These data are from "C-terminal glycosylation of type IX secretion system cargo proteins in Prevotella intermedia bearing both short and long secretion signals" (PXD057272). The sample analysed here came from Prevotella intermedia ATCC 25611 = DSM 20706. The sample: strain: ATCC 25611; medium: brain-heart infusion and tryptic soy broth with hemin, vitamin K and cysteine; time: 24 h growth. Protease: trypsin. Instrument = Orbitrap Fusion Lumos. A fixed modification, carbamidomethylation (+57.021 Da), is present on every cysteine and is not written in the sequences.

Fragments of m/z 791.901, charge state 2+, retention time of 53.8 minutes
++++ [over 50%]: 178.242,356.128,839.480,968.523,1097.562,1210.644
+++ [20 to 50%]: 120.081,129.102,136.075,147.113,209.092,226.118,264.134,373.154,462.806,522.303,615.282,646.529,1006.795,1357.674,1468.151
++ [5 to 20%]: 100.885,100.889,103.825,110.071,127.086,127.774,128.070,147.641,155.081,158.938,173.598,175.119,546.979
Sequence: (+26)-QAM(ox)LEEGFLALYR [likely, 75%]
Neutral mass: 1581.787 Da
Peak labels:
F immonium	120.081
a1+	127.086
Y immonium	136.075
b1+	155.081
y1+	175.119
b2-NH3+	209.092
b2+	226.118
b3-NH3+	356.128
b3+	373.154
y4+	522.303
b5+	615.282
y7+	839.480
y8+	968.523
y9+	1097.562
y10+	1210.644
y11+	1357.674